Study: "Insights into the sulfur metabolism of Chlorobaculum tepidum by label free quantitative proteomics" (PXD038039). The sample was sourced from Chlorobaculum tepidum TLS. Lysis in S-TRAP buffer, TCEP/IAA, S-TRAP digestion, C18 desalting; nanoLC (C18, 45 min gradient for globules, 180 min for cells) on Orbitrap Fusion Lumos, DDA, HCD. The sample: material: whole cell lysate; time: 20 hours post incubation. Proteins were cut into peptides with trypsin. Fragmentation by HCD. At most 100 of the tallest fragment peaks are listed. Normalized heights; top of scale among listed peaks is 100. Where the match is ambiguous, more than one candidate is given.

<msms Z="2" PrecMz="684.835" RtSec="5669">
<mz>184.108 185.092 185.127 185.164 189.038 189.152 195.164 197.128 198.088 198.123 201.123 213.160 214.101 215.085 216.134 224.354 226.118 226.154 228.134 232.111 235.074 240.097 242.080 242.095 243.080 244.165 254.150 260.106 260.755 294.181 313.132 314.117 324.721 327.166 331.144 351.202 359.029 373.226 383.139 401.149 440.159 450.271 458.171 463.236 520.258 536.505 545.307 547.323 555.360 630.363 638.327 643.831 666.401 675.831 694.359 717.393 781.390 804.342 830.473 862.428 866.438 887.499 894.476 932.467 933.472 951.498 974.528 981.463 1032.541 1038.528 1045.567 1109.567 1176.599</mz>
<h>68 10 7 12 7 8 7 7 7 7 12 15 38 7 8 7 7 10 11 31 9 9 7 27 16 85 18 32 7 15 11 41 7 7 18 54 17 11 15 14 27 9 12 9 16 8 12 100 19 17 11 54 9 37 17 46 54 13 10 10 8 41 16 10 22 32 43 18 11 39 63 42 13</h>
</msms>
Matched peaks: 197.128 = int. PV, 201.123 = int. LS, 232.111 = a2, 235.074 = int. SM(ox), 242.095 = b2-H2O, 243.080 = b2-NH3, 254.150 = int. PVG, 260.106 = b2, 294.181 = y2, 313.132 = b3-H2O, 314.117 = b3-NH3, 331.144 = b3, 351.202 = y3, 401.149 = b4-NH3, 450.271 = y4, 458.171 = b5-NH3, 547.323 = y5, 630.363 = y6-CH4SO, 675.831 = precursor-H2O 2+, 694.359 = y6, 717.393 = y7-CH4SO, 781.390 = y7, 804.342 = b8-H2O, 830.473 = y8-CH4SO, 887.499 = y9-CH4SO, 894.476 = y8, 951.498 = y9, 974.528 = y10-CH4SO, 1038.528 = y10, 1045.567 = y11-CH4SO, 1109.567 = y11
Candidate peptides:
1. QMASGLSM(ox)PVGFK | 0.99
Monoisotopic mass: 1367.6577 Da
Explained intensity: 58%
Bonds covered: 10 of 12
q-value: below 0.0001
Protein's organism: Chlorobaculum tepidum
Neutral mass: 1367.655 Da
Order taken from the database: Q1-M2, F12-K13